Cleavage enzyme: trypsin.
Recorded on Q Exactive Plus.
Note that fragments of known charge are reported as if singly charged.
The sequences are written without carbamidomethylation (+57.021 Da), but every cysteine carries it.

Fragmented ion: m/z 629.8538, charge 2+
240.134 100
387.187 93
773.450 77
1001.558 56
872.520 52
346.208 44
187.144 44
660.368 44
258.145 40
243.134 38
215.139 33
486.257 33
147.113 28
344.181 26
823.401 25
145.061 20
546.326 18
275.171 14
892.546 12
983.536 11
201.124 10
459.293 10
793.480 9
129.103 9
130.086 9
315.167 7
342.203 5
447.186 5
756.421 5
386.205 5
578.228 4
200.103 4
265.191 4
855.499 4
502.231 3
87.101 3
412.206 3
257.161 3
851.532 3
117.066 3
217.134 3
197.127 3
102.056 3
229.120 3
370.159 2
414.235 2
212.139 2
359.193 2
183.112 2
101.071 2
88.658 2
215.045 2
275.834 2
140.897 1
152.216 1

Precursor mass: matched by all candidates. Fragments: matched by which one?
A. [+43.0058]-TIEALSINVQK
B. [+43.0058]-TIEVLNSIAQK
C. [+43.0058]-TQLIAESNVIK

B, [+43.0058]-TIEVLNSIAQK. Matched b and y ions: 7 for A, 13 for B and 3 for C.

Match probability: 90%
Annotated peaks: y1 = 147.113; y2 = 275.171; y3 = 346.208; y4 = 459.293; y5 = 546.326; y6 = 660.368; y7 = 773.450; y8 = 872.520; y9 = 1001.558; b1 = 145.061; b2 = 258.145; b3 = 387.187; b4 = 486.257; y1-H2O = 129.103; y1-NH3 = 130.086; y2-H2O = 257.161; y7-NH3 = 756.421; y8-NH3 = 855.499; b2-H2O = 240.134; a1 = 117.066; a3 = 359.193; SI-H2O internal = 183.112; AQ internal = 200.103; SI internal = 201.124; IE-CO internal = 215.139; EV internal = 229.120; IE internal = 243.134; LNS internal = 315.167; IEV internal = 342.203; NSIA internal = 386.205; VLNS internal = 414.235; immonium Q = 101.071; immonium E = 102.056